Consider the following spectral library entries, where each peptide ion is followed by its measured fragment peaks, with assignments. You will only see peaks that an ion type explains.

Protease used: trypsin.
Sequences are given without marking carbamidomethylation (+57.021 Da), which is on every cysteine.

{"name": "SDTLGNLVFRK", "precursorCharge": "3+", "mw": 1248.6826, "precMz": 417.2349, "mass_to_charge": [87.055, 120.081, 129.102, 130.087, 147.113, 175.071, 203.066, 285.154, 286.103, 304.113, 432.273, 433.257, 450.282, 549.350, 662.432, 776.480, 816.471, 833.498], "h": [0.43, 0.21, 0.23, 0.05, 0.05, 0.80, 0.71, 0.28, 0.16, 0.06, 0.04, 0.09, 0.81, 0.71, 0.26, 0.10, 0.18, 1.00], "assignment": ["Imm-N", "Imm-F", "y1-H2O", "y1-NH3", "y1", "a2", "b2", "internal LGN", "b3-H2O", "b3", "y3-H2O", "y3-NH3", "y3", "y4", "y5", "y6", "y7-NH3", "y7"]}
Probability: 99%

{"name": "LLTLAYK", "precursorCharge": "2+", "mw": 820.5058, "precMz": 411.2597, "mass_to_charge": [84.081, 86.096, 129.102, 130.086, 136.076, 147.113, 187.144, 199.180, 215.138, 227.175, 286.176, 292.163, 310.176, 310.211, 381.212, 494.296, 595.344, 690.419, 708.424], "h": [0.14, 1.00, 0.10, 0.06, 0.06, 0.11, 0.04, 0.28, 0.06, 0.05, 0.08, 0.02, 0.10, 0.01, 0.08, 0.02, 0.13, 0.02, 0.02], "assignment": ["Imm-K-NH3", "Imm-L/I", "y1-H2O", "y1-NH3", "Imm-Y", "y1", "internal LT-CO", "a2", "internal LT", "b2", "internal TLA", "y2-H2O", "y2", "b3-H2O", "y3", "y4", "y5", "y6-H2O", "y6"]}
Probability: 99%

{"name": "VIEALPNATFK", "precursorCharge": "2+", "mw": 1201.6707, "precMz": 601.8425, "mass_to_charge": [84.044, 84.081, 86.096, 102.055, 120.081, 129.102, 147.113, 183.076, 185.165, 201.087, 212.102, 213.160, 215.139, 243.134, 283.139, 294.181, 314.171, 342.201, 384.189, 395.230, 396.224, 413.238, 466.264, 580.302, 660.339, 677.360, 790.449, 861.481, 972.506, 990.526], "h": [0.01, 0.02, 1.00, 0.01, 0.05, 0.03, 0.05, 0.02, 0.92, 0.08, 0.07, 0.34, 0.02, 0.09, 0.12, 0.05, 0.11, 0.09, 0.07, 0.09, 0.01, 0.11, 0.07, 0.02, 0.02, 0.56, 0.11, 0.13, 0.02, 0.26], "assignment": ["Imm-E-H2O", "Imm-K-NH3", "Imm-L/I", "Imm-E", "Imm-F", "y1-H2O", "y1", "internal EA-H2O", "a2", "internal EA", "internal PN", "b2", "internal IE-CO", "internal IE", "internal PNA", "y2", "internal IEA", "b3", "internal PNAT", "y3", "internal ALPN", "b4", "y4", "y5", "y6-NH3", "y6", "y7", "y8", "y9-H2O", "y9"]}
Probability: 99%

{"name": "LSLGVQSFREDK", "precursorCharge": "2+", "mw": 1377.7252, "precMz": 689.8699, "mass_to_charge": [101.071, 120.081, 129.102, 130.086, 147.113, 173.128, 201.123, 258.144, 262.139, 296.197, 357.214, 371.229, 547.278, 694.353, 781.383, 892.410, 909.437, 1008.497, 1048.514, 1065.535, 1178.615], "h": [0.33, 0.77, 0.44, 0.11, 0.35, 0.59, 0.59, 0.31, 0.13, 0.13, 0.14, 0.09, 0.11, 0.11, 0.70, 0.14, 0.84, 0.14, 0.10, 1.00, 0.11], "assignment": ["Imm-Q", "Imm-F", "y1-H2O", "y1-NH3", "y1", "a2", "b2", "internal SLG", "y2", "b3-H2O", "internal SLGV", "b4", "y4", "y5", "y6", "y7-NH3", "y7", "y8", "y9-NH3", "y9", "y10"]}
Probability: 99%

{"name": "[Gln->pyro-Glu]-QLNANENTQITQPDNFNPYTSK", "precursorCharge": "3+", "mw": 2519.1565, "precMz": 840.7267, "mass_to_charge": [186.087, 197.128, 212.102, 213.088, 216.098, 225.123, 230.113, 234.145, 244.093, 300.131, 325.186, 327.130, 335.192, 339.166, 343.198, 344.157, 358.135, 362.169, 382.209, 410.204, 459.185, 507.220, 524.245, 577.297, 588.240, 595.309, 653.290, 709.352, 750.308, 850.365, 851.359, 856.421, 868.385, 970.462, 979.420, 1085.497, 1109.522, 1182.542, 1293.574], "h": [0.07, 0.26, 0.10, 0.10, 0.05, 0.18, 0.24, 0.13, 0.12, 0.05, 0.03, 0.11, 0.13, 1.00, 0.05, 0.08, 0.05, 0.05, 0.05, 0.29, 0.05, 0.06, 0.07, 0.05, 0.12, 0.54, 0.26, 0.19, 0.05, 0.10, 0.17, 0.08, 0.15, 0.15, 0.08, 0.10, 0.07, 0.99, 0.11], "assignment": ["internal NA", "a2", "internal NP", "internal PD", "internal NT", "b2", "internal TQ", "y2", "internal NE", "internal NAN", "internal TQI-H2O", "internal PDN", "y3", "b3", "internal TQI", "internal NTQ", "internal NEN", "internal PYT", "a4", "b4", "internal NENT", "b5-NH3", "b5", "y5-H2O", "internal PDNFN", "y5", "b6", "y6", "b7-NH3", "b8-H2O", "b8-NH3", "y7", "b8", "y8", "b9-NH3", "y9", "b10", "y10", "y11-NH3"]}
Probability: 99%

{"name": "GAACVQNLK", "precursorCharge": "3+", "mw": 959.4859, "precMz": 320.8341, "mass_to_charge": [86.095, 101.071, 129.064, 129.103, 130.086, 133.042, 147.115, 260.195, 357.208, 360.131, 374.238, 381.202, 431.205, 459.198, 484.288, 485.270, 502.300, 587.258, 601.374, 832.427], "h": [0.18, 0.16, 0.18, 0.11, 0.11, 0.08, 0.23, 0.08, 0.12, 0.33, 0.67, 0.08, 0.46, 0.21, 0.09, 1.00, 0.73, 0.14, 0.22, 0.22], "assignment": ["Imm-L/I", "a2", "b2", "y1-H2O", "y1-NH3", "Imm-C(cam)", "y1", "y2", "y3-NH3", "b4", "y3", "y6 2+", "a5", "b5", "y4-H2O", "y4-NH3", "y4", "b6", "y5", "y7"]}
Probability: 99%